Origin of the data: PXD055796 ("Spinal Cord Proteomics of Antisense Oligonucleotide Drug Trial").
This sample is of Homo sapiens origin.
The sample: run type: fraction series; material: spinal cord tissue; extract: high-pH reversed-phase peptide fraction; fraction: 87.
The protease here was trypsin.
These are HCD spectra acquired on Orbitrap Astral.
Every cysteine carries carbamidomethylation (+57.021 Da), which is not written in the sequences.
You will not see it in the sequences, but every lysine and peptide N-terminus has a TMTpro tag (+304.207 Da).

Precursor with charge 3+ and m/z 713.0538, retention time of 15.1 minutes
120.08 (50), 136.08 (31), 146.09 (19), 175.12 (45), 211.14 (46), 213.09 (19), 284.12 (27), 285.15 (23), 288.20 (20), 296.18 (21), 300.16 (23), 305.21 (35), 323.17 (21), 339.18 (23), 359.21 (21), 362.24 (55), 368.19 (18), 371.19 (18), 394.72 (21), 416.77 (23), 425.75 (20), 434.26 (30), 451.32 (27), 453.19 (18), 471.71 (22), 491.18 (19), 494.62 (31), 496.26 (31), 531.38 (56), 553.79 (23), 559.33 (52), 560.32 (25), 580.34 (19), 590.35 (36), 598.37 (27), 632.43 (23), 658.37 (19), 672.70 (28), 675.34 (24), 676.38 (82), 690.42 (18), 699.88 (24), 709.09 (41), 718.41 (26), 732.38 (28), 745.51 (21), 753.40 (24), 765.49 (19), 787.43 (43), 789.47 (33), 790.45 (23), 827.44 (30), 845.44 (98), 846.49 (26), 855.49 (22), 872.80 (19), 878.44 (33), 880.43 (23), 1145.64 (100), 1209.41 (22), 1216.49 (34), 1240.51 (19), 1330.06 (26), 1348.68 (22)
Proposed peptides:
1) ELELQFDLGNLLASDR - fairly confident, 90%
Theoretical neutral mass: 2136.1387 Da; Error: +0.4 ppm; Bonds covered: 6 of 15; Source protein: Ribosome biogenesis regulatory protein homolog (RRS1, Q15050); Measured neutral mass: 2136.140 Da
Fragment annotation:
175.12 y1
394.72 y7^2+
845.44 y8
1348.68 y12
434.26 b1
676.38 b3
789.47 b4
827.44 y8-H2O
658.37 b3-H2O
285.15 LGN internal
371.19 ELQ internal
120.08 immonium F
305.21 intact tag